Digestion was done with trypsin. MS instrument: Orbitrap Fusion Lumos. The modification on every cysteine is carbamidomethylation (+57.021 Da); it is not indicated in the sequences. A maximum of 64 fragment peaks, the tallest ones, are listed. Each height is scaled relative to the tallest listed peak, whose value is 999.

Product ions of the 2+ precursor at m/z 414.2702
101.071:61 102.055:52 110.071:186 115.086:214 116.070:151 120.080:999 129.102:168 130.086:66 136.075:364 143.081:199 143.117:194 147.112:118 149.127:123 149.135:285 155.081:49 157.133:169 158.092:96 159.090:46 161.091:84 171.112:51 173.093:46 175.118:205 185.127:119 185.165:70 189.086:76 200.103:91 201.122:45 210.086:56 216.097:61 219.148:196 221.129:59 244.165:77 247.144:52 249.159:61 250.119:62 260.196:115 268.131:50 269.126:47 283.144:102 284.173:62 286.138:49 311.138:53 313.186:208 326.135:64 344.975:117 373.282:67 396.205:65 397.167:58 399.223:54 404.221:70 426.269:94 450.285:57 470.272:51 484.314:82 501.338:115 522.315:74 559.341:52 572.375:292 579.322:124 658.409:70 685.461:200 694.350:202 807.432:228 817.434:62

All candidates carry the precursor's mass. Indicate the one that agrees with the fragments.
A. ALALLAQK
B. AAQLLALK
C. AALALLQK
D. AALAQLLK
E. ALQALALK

Candidate D.

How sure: 99%
Assignments: 147.112: y(1), 260.196: y(2), 373.282: y(3), 501.338: y(4), 572.375: y(5), 685.461: y(6), 143.081: b(2), 129.102: y(1)-H2O, 130.086: y(1)-NH3, 484.314: y(4)-NH3, 115.086: a(2), 101.071: imm Q
Probably mixed in: STFVLDEFKR (3+, m/z 414.55): 175.118: y(1), 189.086: b(2), 450.285: y(3), 579.322: y(4), 694.350: y(5), 807.432: y(6)